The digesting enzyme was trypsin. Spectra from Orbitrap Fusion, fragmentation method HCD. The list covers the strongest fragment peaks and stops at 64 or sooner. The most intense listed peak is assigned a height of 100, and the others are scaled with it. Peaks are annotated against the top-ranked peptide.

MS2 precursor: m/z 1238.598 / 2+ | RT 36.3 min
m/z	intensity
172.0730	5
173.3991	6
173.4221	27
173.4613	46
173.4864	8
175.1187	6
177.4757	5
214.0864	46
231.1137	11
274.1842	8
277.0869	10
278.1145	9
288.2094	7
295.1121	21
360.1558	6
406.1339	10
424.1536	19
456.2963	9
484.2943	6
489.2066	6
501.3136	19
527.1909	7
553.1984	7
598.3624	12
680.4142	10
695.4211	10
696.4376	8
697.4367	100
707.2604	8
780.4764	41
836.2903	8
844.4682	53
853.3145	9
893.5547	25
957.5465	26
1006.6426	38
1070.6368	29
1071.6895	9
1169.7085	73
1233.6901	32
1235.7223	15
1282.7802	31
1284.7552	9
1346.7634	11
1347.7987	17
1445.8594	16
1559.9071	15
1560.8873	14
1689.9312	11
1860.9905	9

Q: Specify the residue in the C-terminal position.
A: Valine, symbol V.

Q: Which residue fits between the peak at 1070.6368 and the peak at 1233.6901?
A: Gap 163.0533: tyrosine (Y), residue mass 163.0633.

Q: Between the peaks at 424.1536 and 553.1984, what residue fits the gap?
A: With a residue mass of 129.0426, glutamate (E) matches the gap of 129.0448.

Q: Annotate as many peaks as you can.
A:
274.1842	y2
501.3136	y4
697.4367	y6
844.4682	y7
957.5465	y8
1070.6368	y9
1233.6901	y10
1346.7634	y11
295.1121	b2
424.1536	b3
553.1984	b4
853.3145	b7
484.2943	y4-NH3
680.4142	y6-NH3
780.4764	y7-CH4SO
893.5547	y8-CH4SO
1006.6426	y9-CH4SO
1169.7085	y10-CH4SO
1282.7802	y11-CH4SO
231.1137	b2-CH4SO
360.1558	b3-CH4SO
836.2903	b7-NH3

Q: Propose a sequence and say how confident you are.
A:
#1 FM(+15.99)EEGNENYIYLIM(+15.99)PVNIRV 99%

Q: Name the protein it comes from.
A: DNA polymerase III, beta subunit (dnaN, D5RAM5), residues 345 to 364.

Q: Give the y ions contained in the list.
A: y2, y4, y6, y7, y8, y9, y10 and y11.